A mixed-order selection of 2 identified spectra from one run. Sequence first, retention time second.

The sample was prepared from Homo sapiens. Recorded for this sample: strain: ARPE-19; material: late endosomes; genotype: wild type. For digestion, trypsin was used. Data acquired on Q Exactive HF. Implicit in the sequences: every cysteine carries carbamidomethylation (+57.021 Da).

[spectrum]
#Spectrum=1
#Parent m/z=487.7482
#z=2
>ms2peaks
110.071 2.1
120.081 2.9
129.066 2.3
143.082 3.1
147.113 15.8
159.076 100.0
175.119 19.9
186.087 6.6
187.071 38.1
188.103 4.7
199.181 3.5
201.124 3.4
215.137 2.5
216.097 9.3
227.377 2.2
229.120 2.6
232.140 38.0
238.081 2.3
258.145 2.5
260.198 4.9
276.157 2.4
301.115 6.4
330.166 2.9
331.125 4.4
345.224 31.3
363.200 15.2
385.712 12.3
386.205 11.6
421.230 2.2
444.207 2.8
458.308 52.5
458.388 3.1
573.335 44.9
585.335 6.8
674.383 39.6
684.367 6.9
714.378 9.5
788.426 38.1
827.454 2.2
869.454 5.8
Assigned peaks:
y1	175.119
y2	232.140
y3	345.224
y4	458.308
y5	573.335
y6	674.383
y7	788.426
b2	187.071
b3	301.115
y7-H2O^2+	385.712
y7-NH3^2+	386.205
y8-H2O^2+	421.230
a2	159.076
AN internal	186.087
NT-CO internal	188.103
DL-CO internal	201.124
NT internal	216.097
DL internal	229.120
TDL internal	330.166
NTD internal	331.125
NTDL internal	444.207
Hits: {"DANTDLIGR": "almost certain"}
Recorded at 27.2 min

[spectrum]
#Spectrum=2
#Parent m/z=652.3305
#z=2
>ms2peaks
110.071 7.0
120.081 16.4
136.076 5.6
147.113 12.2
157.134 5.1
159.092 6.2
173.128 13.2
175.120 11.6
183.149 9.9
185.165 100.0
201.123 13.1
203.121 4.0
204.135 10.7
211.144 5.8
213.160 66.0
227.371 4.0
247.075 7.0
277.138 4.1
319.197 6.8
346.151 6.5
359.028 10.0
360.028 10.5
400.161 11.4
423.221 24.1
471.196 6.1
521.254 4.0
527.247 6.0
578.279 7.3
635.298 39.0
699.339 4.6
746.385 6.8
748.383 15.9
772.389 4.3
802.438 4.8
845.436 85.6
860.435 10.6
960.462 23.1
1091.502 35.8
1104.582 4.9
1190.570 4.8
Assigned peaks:
y1	147.113
y3	319.197
y5	521.254
y6	578.279
y7	635.298
y8	748.383
y9	845.436
y9^2+	423.221
y10	960.462
y11	1091.502
y12	1190.570
b2	213.160
y2-NH3	201.123
a2	185.165
PL-CO internal	183.149
PL internal	211.144
MD internal	247.075
PLGGSD internal	527.247
Hits: {"IVMDPLGGSDTAK": "almost certain"}
Recorded at 41.4 min